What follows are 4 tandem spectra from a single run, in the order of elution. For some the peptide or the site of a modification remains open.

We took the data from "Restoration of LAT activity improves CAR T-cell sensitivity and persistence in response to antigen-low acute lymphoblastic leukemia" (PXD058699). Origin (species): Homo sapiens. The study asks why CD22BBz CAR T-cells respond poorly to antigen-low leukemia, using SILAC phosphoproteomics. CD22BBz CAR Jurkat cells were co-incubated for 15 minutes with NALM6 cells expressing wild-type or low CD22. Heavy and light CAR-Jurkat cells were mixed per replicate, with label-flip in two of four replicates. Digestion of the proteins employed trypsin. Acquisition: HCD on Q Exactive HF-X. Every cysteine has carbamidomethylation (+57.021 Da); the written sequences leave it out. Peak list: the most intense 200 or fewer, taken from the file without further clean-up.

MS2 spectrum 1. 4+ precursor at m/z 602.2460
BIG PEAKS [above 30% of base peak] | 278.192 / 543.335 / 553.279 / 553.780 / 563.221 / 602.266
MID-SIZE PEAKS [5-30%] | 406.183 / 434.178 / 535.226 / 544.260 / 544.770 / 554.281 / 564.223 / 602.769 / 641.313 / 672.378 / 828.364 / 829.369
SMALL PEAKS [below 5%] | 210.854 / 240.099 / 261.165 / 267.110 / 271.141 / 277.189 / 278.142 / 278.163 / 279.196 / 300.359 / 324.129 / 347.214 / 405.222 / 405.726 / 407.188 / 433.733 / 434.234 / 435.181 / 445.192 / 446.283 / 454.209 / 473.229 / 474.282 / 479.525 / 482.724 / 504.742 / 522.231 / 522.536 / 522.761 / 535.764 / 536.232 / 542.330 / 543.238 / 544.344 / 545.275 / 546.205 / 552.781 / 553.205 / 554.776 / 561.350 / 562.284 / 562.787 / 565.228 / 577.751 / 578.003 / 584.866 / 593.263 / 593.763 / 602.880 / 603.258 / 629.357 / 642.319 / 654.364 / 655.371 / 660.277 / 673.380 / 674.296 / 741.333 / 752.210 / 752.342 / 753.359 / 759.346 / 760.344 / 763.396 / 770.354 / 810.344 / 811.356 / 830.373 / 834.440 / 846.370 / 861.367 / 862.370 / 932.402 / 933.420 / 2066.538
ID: not identified

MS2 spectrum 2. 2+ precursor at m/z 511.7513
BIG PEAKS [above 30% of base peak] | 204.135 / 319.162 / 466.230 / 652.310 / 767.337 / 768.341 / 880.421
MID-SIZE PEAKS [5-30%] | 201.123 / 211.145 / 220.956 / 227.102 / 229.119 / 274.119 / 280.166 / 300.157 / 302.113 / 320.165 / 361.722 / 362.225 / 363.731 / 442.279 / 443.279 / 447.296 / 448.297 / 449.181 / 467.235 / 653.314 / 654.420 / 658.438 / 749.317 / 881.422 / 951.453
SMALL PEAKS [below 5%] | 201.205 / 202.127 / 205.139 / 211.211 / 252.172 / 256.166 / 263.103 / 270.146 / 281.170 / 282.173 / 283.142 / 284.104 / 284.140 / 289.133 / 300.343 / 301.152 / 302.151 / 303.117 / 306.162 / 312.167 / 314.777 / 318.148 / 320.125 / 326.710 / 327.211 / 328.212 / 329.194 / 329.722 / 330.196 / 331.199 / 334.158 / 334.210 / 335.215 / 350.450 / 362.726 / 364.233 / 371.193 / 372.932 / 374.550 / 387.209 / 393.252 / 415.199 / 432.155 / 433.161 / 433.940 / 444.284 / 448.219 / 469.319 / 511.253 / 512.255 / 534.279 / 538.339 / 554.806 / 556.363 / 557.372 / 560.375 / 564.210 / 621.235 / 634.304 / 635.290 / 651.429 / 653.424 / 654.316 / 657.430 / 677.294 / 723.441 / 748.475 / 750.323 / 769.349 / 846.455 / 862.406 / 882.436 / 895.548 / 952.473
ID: AAIDWFDGK
Estimated confidence: 99%
Close rivals: none found
Calculated mass: 1021.4869 Da
Fragment ions:
| m/z | ion |
|---|---|
| 767.337 | y6 |
| 652.310 | y5 |
| 204.135 | y2 |
| 319.162 | y3 |
| 466.230 | y4 |
| 768.341 | y6 iso1 |
| 880.421 | y7 |
| 302.113 | int(DW) |
| 881.422 | y7 iso1 |
| 653.314 | y5 iso1 |
| 201.123 | int(ID-CO) |
| 229.119 | int(ID) |
| 274.119 | int(DW-CO) |
| 951.453 | y8 |
| 449.181 | int(DWF) |
| 467.235 | y4 iso1 |
| 300.157 | int(AID) |
| 320.165 | y3 iso1 |
| 415.199 | int(IDW) |
| 769.349 | y6 iso2 |
| 564.210 | int(DWFD) |
| 301.152 | y3-H2O |
| 448.219 | y4-H2O |
| 256.166 | b3 |
| 303.117 | int(DW) iso1 |
| 306.162 | int(WF-CO) |
| 205.139 | y2 iso1 |
| 862.406 | y7-H2O |
| 371.193 | b4 |
| 654.316 | y5 iso2 |
| 334.158 | int(WF) |
| 320.125 | int(FDG) |
| 634.304 | y5-H2O |
| 202.127 | int(ID-CO) iso1 |
| 318.148 | y5-NH3++ |
| 263.103 | int(FD) |

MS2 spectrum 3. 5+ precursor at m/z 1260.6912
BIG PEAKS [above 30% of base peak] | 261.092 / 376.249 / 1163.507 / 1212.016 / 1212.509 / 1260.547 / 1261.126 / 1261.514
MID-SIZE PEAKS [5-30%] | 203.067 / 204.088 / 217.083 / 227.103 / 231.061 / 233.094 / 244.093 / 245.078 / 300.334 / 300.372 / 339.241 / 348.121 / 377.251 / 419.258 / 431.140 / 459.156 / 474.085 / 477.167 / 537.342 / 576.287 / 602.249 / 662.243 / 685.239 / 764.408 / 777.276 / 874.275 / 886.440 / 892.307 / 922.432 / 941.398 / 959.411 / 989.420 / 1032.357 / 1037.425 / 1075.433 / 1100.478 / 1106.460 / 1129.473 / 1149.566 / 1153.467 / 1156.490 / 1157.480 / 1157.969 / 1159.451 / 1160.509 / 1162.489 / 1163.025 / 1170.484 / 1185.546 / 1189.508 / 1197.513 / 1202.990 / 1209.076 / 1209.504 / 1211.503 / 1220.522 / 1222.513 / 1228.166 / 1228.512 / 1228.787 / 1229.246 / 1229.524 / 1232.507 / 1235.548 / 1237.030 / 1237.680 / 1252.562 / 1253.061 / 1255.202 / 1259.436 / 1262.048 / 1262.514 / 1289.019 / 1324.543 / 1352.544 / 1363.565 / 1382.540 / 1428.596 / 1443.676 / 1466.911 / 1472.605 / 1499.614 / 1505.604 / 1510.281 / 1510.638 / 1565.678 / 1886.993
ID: no confident match

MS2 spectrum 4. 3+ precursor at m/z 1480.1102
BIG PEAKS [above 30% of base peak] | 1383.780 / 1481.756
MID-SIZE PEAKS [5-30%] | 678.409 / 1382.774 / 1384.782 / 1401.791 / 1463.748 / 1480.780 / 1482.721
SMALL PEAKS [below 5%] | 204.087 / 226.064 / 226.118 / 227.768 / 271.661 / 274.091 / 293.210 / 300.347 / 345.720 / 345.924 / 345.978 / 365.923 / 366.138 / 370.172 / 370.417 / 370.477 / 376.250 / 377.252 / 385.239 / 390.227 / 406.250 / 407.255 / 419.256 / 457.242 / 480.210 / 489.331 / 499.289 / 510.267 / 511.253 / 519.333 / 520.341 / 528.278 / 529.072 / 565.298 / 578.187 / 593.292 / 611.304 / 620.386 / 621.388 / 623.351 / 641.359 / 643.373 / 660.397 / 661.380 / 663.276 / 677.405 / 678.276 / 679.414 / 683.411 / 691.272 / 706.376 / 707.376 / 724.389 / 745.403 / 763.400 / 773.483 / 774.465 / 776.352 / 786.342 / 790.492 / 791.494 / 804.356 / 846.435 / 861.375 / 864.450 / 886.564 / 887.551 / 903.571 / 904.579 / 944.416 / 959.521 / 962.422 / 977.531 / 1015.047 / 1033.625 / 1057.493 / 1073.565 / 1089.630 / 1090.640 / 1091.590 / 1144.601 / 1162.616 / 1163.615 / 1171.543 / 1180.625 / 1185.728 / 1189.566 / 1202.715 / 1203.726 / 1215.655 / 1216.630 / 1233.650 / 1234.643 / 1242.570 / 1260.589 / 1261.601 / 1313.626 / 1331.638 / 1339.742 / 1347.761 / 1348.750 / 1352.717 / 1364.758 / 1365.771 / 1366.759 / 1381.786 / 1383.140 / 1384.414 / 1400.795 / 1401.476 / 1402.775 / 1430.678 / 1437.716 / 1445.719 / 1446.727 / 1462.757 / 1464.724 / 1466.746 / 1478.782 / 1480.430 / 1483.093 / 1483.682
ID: unidentified